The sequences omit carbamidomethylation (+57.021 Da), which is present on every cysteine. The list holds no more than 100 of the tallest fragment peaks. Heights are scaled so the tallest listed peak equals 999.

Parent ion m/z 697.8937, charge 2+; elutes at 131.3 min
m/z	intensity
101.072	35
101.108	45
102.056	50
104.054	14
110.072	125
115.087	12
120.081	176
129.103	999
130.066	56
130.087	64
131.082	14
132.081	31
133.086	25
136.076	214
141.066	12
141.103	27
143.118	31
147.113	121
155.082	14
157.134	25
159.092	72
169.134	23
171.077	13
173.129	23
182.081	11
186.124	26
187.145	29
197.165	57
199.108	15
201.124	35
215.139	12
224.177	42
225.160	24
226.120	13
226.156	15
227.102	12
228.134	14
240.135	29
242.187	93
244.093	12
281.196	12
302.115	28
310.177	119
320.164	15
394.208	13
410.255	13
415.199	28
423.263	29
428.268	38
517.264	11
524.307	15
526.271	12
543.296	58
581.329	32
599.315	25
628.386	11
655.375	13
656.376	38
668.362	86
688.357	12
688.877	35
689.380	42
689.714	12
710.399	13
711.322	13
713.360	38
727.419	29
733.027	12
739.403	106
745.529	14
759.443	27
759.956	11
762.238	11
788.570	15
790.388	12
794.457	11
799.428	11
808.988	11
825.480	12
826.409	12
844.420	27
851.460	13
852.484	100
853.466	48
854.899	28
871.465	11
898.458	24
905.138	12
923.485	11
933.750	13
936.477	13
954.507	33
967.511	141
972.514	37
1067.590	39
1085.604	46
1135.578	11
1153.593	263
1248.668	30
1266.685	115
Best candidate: KLWDLASGTLYK
Estimated confidence: 90%
Error: +8.8 ppm | Intensity explained: 70% | Bond coverage: 11 of 11 | Measured neutral mass: 1393.773 Da | Stretches of unproven order: none
Fragment assignments: y1-H2O at 129.103 | y10 at 1153.593 | immonium Y at 136.076 | y9 at 967.511 | y1 at 147.113 | y2 at 310.177 | y11 at 1266.685 | y7 at 739.403 | y8 at 852.484 | b2 at 242.187 | y6 at 668.362 | immonium W at 159.092 | y1-NH3 at 130.087 | b4 at 543.296 | b8-H2O at 853.466 | b10 at 1085.604 | a1 at 101.108 | b2-H2O at 224.177 | precursor-NH3++ at 689.380 | b10-H2O at 1067.590 | b3 at 428.268 | b5 at 656.376 | b9 at 972.514 | precursor-H2O++ at 688.877 | b9-H2O at 954.507 | y5 at 581.329 | b11 at 1248.668 | y3 at 423.263 | b6 at 727.419 | internal TL-CO at 187.145 | internal LWD at 415.199 | internal WD at 302.115 | b2-NH3 at 225.160 | y4 at 524.307 | b6-NH3 at 710.399 | b3-H2O at 410.255 | b4-NH3 at 526.271 | internal TL at 215.139 | a5 at 628.386 | b8 at 871.465 | y10-H2O at 1135.578

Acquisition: The material is from Homo sapiens. Sample conditions: material: glioblastoma cell line cells. Method used for fragmentation: HCD.